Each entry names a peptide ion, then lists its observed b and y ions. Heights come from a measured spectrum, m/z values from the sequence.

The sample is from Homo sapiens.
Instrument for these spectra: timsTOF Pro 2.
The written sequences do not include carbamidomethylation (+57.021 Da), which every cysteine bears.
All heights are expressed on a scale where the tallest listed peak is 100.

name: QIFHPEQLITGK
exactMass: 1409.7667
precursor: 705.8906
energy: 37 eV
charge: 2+
peak_mz: [418.2660, 305.1819, 389.2183, 885.5040, 993.5153, 659.4086, 880.4312, 1106.5994, 242.1499, 623.3300, 526.2772, 788.4512, 1022.5629, 1169.6313]
RelativeIntensity: [100, 96, 80, 79, 78, 72, 72, 67, 65, 60, 57, 52, 52, 31]
ion: ["y4", "y3", "b3", "y8", "b8", "y6", "b7", "b9", "b2", "b5", "b4", "y7", "y9", "y10"]

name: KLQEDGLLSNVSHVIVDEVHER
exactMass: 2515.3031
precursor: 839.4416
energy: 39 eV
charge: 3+
peak_mz: [616.8228, 866.9525, 923.4945, 1009.5187, 669.3315, 784.4199, 599.3273, 711.3728, 548.2933, 784.3584, 449.2556, 866.9832, 1138.0693, 760.9070, 614.3144, 996.5109, 810.4105, 1232.6382, 1284.6794, 924.4967, 1095.5793, 984.5360, 883.4268, 897.5040, 540.2889, 817.4490]
RelativeIntensity: [100, 90, 80, 80, 76, 74, 73, 73, 72, 69, 68, 68, 64, 61, 60, 59, 58, 49, 45, 43, 42, 39, 38, 34, 32, 22]
ion: ["y10 2+", "y15 2+", "y16 2+", "y18 2+", "y5", "b7", "b11 2+", "b13 2+", "y9 2+", "y6", "b8 2+", "b16 2+", "y20 2+", "b14 2+", "b5", "y8", "y14 2+", "y10", "b12", "b17 2+", "y9", "b9", "y7", "b8", "y4", "b15 2+"]

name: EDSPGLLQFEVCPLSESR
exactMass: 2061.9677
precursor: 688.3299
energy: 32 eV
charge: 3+
peak_mz: [478.2256, 599.2672, 391.1936, 688.3624, 344.6848, 840.4098, 732.8612, 848.3931, 712.3512, 424.7002, 1116.5208]
RelativeIntensity: [100, 73, 72, 67, 62, 59, 58, 58, 52, 43, 40]
ion: ["y4", "b6", "y3", "y6", "y6 2+", "b8", "y12 2+", "y7", "b7", "y7 2+", "b10"]

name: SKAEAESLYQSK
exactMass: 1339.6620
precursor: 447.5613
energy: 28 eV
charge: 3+
peak_mz: [525.2667, 616.2937, 725.3828, 362.2034, 638.3508, 487.2511, 416.2140, 234.1448, 703.3257, 816.4098, 854.4254, 490.2402]
RelativeIntensity: [100, 93, 81, 70, 57, 52, 52, 43, 37, 30, 27, 26]
ion: ["y4", "b6", "y6", "y3", "y5", "b5", "b4", "y2", "b7", "b8", "y7", "b9 2+"]

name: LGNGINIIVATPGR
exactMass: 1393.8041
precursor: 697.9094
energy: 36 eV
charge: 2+
peak_mz: [501.2780, 600.3464, 329.1932, 826.5145, 569.3042, 342.1772, 430.2408, 682.3882, 940.5574, 285.1557, 1110.6630, 713.4305, 455.2613]
RelativeIntensity: [100, 86, 79, 78, 58, 54, 53, 42, 41, 39, 27, 15, 11]
ion: ["y5", "y6", "y3", "y8", "b6", "b4", "y4", "b7", "y9", "b3", "y11", "y7", "b5"]

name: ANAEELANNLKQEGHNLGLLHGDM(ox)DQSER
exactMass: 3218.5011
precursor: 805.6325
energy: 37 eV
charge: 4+
peak_mz: [515.2096, 391.1936, 386.1670, 545.7145, 897.9130, 953.3629, 1040.5007, 1090.5111, 781.3145, 699.3308, 519.2521, 1090.4218, 304.1616, 1482.7183, 1147.0531]
RelativeIntensity: [100, 86, 67, 66, 64, 60, 59, 59, 55, 53, 48, 39, 39, 37, 27]
ion: ["b5", "y3", "b4", "y9 2+", "y16 2+", "y8", "b10", "y19 2+", "y6", "b7", "y4", "y9", "y2", "b14", "y20 2+"]

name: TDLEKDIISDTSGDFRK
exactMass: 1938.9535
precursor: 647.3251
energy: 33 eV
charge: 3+
peak_mz: [709.3628, 1012.4694, 702.3304, 622.3307, 741.3834, 677.3359, 450.2823, 919.9601, 355.1850, 330.1660, 805.9047, 928.4986, 563.2804, 565.7824, 862.4467, 506.7383, 464.7529, 463.2223, 745.8465, 616.3063, 459.2086, 508.2690, 405.7089, 565.3093, 303.2139, 408.2109, 1125.5535, 925.4374, 897.4312, 619.8224, 815.4146, 1130.5576, 810.4105, 1231.6052, 1015.5306]
RelativeIntensity: [100, 80, 71, 71, 65, 47, 43, 43, 41, 37, 36, 33, 32, 31, 29, 29, 29, 26, 26, 26, 25, 25, 23, 23, 21, 21, 20, 20, 17, 17, 15, 14, 14, 14, 8]
ion: ["y6", "y9", "b6", "y5", "y13 2+", "y12 2+", "y3", "y16 2+", "y6 2+", "b3", "y14 2+", "b8", "y10 2+", "b10 2+", "y15 2+", "y9 2+", "b8 2+", "y8 2+", "b14 2+", "b11 2+", "b4", "b9 2+", "y7 2+", "y4", "y2", "b7 2+", "y10", "y8", "b16 2+", "y11 2+", "b7", "b10", "y7", "b11", "b9"]

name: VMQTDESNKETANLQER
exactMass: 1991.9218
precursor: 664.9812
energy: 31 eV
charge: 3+
peak_mz: [845.3911, 460.2224, 881.9138, 831.4319, 601.8098, 659.3471, 947.4340, 359.1747, 767.3606, 432.2201, 1088.5695, 1289.6444, 817.8845, 730.3842]
RelativeIntensity: [100, 74, 74, 73, 71, 71, 48, 48, 44, 40, 38, 38, 37, 28]
ion: ["b15 2+", "b4", "y15 2+", "y7", "y10 2+", "y5", "y16 2+", "b3", "y13 2+", "y3", "y9", "y11", "y14 2+", "y6"]

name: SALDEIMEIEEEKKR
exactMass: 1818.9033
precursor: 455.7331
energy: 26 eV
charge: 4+
peak_mz: [530.7853, 596.3055, 717.3689, 387.1874, 516.2300, 466.2640, 818.4366, 689.3940, 560.3515, 431.3089, 931.5207, 629.3141, 1060.5634]
RelativeIntensity: [100, 89, 66, 52, 50, 49, 48, 41, 40, 38, 35, 30, 29]
ion: ["y8 2+", "y9 2+", "y11 2+", "b4", "b5", "y7 2+", "y6", "y5", "y4", "y3", "y7", "b6", "y8"]

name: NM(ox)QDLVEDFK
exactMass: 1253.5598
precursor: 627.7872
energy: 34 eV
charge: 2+
peak_mz: [637.3192, 538.2507, 294.1812, 505.1711, 262.0856, 618.2552, 409.2082, 993.4888, 750.4033, 717.3236, 865.4302, 390.1442, 961.3931, 1108.4615, 846.3662]
RelativeIntensity: [100, 83, 59, 51, 44, 42, 36, 35, 33, 31, 31, 30, 18, 16, 15]
ion: ["y5", "y4", "y2", "b4", "b2", "b5", "y3", "y8", "y6", "b6", "y7", "b3", "b8", "b9", "b7"]

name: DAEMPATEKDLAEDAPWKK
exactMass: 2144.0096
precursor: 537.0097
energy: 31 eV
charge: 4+
peak_mz: [279.6736, 558.3398, 315.1921, 447.1544, 601.2739, 973.4295, 316.1139, 529.2875, 461.2871, 849.9385, 765.8936, 944.4836, 629.3770, 801.4121, 873.4465, 744.4039, 650.8484, 715.3698, 1172.5946]
RelativeIntensity: [100, 98, 73, 72, 66, 64, 58, 54, 51, 49, 49, 47, 40, 39, 38, 33, 32, 29, 8]
ion: ["y4 2+", "y4", "y5 2+", "b4", "b11 2+", "b9", "b3", "y9 2+", "y3", "y15 2+", "y13 2+", "y8", "y5", "y14 2+", "y7", "y6", "y11 2+", "y12 2+", "y10"]

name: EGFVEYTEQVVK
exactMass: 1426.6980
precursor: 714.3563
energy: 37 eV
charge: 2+
peak_mz: [866.4618, 703.3985, 995.5044, 602.3508, 562.2507, 473.3082, 1094.5729, 725.3141, 1241.6412, 334.1397, 433.2082, 1298.6627]
RelativeIntensity: [100, 46, 30, 25, 24, 22, 20, 20, 20, 18, 14, 10]
ion: ["y7", "y6", "y8", "y5", "b5", "y4", "y9", "b6", "y10", "b3", "b4", "y11"]